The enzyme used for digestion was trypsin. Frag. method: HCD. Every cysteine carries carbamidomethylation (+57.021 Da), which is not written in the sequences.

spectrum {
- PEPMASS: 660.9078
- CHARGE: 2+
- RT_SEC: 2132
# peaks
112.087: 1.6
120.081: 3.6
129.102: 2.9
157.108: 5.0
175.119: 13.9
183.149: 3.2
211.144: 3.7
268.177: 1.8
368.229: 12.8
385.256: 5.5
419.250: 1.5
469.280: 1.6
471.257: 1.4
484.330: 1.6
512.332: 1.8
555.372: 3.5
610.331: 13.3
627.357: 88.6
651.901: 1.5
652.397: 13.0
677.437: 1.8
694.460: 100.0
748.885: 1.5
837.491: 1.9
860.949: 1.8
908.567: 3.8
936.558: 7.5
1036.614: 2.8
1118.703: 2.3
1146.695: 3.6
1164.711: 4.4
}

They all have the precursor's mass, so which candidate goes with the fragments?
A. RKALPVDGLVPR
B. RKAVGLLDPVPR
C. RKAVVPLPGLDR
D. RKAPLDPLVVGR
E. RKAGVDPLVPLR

E
Matched b and y ion counts: 7 for A, 5 for B, 4 for C, 4 for D and 13 for E.

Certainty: 0.99
Peak annotations:
immonium R-17 112.087
y1-18 157.108
y1 175.119
internal PL-28 183.149
internal PL 211.144
b2-17 268.177
y3-17 368.229
y3 385.256
b8^2 419.250
y4 484.330
b5 512.332
b6-17 610.331
b6 627.357
precursor-18^2 651.901
precursor-17^2 652.397
y6-17 677.437
y6 694.460
b8 837.491
y8 908.567
b9 936.558
y10 1036.614
a11 1118.703
b11 1146.695
y11 1164.711